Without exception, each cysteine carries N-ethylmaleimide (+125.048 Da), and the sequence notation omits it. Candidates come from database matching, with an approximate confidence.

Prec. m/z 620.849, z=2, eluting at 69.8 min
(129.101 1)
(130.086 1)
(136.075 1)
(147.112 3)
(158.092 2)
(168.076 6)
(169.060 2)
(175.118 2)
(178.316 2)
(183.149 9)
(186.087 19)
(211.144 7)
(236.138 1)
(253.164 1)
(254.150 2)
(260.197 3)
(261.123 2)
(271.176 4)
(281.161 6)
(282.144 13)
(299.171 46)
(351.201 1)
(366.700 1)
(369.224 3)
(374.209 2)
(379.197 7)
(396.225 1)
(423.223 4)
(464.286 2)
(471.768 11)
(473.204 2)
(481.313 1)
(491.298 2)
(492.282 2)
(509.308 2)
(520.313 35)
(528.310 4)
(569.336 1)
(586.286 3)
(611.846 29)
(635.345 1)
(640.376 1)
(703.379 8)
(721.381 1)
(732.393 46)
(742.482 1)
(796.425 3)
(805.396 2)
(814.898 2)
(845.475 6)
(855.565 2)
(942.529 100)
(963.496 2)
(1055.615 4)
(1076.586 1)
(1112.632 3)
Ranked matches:
1) QGLPLPDPYLK (0.99)
Modifications: none | Matched intensity: 94% | Bond coverage: 9 of 10 | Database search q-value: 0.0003
Ion assignments:
y8 942.529
b3 299.171
y6 732.393
y4 520.313
precursor-18^2+ 611.846
b2 186.087
b3-17 282.144
y8^2+ 471.768
internal LP-28 183.149
b7-18 703.379
internal LP 211.144
b4-17 379.197
b2-18 168.076
b3-18 281.161
y7 845.475
a3 271.176
internal PLPD 423.223
y9^2+ 528.310
y9 1055.615
y10 1112.632
y2 260.197
y1 147.112
internal PDPYL 586.286
b2-17 169.060
internal PYL 374.209
internal PDPY 473.204
b5-18 491.298
a2 158.092
b9-18 963.496
b5 509.308
b5-17 492.282
internal PY 261.123
b7 721.381
imm. Y 136.075
b4 396.225
b10-18 1076.586
y5 635.345
a5 481.313
y1-17 130.086
y6^2+ 366.700
y1-18 129.101

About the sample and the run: Organisms in this study: Yarrowia lipolytica and Rhodotorula toruloides. Recorded for this sample: strain: IFO0880; material: cells; method: label-free data-dependent acquisition, Orbitrap Fusion Lumos. The protease used was trypsin. The technique used to fragment the peptides was HCD.